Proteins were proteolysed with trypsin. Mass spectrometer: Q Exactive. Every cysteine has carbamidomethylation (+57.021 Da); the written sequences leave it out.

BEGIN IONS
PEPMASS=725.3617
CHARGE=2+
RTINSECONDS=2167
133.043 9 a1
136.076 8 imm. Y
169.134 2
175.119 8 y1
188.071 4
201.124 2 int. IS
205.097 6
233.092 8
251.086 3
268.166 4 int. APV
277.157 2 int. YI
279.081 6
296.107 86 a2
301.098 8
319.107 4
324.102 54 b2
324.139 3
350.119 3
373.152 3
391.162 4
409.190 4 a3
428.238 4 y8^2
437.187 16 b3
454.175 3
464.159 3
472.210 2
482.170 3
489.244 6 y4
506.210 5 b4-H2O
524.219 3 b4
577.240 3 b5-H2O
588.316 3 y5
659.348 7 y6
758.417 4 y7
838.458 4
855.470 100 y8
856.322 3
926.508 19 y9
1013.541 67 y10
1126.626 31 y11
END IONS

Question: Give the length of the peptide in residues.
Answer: The peptide is 13 residues long.

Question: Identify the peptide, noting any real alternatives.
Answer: CYISAPVAVNAER
Assignment confidence: 99%

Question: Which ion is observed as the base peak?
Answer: The signal at m/z 855.470 corresponds to y8, namely the last 8 residues (PVAVNAER), charge 1+.